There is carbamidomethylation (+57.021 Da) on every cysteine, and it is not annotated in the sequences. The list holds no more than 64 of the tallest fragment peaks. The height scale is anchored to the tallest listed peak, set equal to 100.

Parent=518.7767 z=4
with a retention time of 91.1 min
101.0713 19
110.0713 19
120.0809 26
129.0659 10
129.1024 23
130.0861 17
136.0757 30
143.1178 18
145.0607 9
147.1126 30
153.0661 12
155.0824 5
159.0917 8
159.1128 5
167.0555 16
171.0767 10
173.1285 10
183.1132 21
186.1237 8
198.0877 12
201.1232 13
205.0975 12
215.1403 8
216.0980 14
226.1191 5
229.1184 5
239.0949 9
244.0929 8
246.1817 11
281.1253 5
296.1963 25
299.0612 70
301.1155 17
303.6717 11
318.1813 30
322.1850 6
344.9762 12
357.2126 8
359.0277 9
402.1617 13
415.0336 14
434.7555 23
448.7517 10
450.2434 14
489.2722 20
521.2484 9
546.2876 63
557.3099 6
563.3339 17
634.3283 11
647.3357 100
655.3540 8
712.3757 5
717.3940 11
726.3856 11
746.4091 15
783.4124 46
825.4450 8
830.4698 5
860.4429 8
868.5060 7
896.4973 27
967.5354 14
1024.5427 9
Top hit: AGIAHLYGIAGSTNVTGDQVK
Confidence in the match: 99%
Could also be: none close
Formula: C90H146N26O30; Calculated monoisotopic mass: 2071.0698 Da; Bonds covered: 15 of 20; Neutral mass: 2071.078 Da
Annotation:
ion	m/z
a2	101.0713
immonium H	110.0713
b2	129.0659
y1-H2O	129.1024
y1-NH3	130.0861
immonium Y	136.0757
internal GS	145.0607
y1	147.1126
internal VT-CO	173.1285
internal VT-H2O	183.1132
internal TN-H2O	198.0877
internal VT	201.1232
internal TN	216.0980
internal DQ	244.0929
y2	246.1817
internal GDQ	301.1155
internal IAH	322.1850
y3-NH3	357.2126
internal TGDQ	402.1617
b9²⁺	448.7517
b5	450.2434
y4	489.2722
y5	546.2876
b6	563.3339
y6	647.3357
b7	726.3856
y7	746.4091
b8	783.4124
y8	860.4429
a9	868.5060
b9	896.4973
b10	967.5354
b11	1024.5427

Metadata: Sample from Homo sapiens. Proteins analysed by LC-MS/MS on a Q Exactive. The sample: method: Q Exactive, LC-MS/MS. The digest was prepared with trypsin. Fragmentation method: HCD.